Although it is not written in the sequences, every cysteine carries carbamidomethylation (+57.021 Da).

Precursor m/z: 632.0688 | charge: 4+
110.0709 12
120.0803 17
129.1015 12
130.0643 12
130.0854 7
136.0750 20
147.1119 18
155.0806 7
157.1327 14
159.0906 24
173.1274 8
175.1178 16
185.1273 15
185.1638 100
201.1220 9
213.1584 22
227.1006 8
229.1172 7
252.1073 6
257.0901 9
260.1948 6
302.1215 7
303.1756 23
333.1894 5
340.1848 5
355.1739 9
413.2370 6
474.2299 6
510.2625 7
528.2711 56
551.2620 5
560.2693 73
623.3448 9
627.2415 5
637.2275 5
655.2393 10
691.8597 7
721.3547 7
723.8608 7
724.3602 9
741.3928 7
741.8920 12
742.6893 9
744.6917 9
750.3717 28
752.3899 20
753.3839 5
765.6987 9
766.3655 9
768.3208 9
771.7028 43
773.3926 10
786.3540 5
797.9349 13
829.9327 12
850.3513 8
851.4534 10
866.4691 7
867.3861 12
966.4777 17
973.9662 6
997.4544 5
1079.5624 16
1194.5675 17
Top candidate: LVSGGSDNHLVLVDLRPMGM[Oxidation]DGAR
ID confidence: toss-up
Competing matches: LVSGGSDNHLVLVDLRPM[Oxidation]GMDGAR [toss-up]
The doubt is over which residue is modified.
Assigned peaks under the best match:
110.07: imm H
175.12: y1
185.16: a2
201.12: int. DL-CO
213.16: b2
229.12: int. DL
252.11: int. NH
303.18: y3
528.27: y10-CH4SO^2
551.26: y10-H2O^2
560.27: y10^2
691.86: y13-CH4SO^2
723.86: y13^2
724.36: y13^2+i
741.39: y14-CH4SO^2
741.89: y14-CH4SO^2+i
742.69: y21^3
771.70: y22^3
773.39: y14^2
786.35: y8-CH4SO
797.93: y15-CH4SO^2
829.93: y15^2
850.35: y8
867.39: b9
Probably mixed in: LALDVEIATYR, 2+, precursor 632.35. Ions: b2 185.13, b4 413.24, y4 510.26, y5 623.34, y6 752.39, y7 851.45, y8 966.48, y9 1079.56

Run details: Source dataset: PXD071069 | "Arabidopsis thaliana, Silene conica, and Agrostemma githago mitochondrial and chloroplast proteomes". Proteolysis: trypsin. Instrument and fragmentation method: Q Exactive HF, HCD.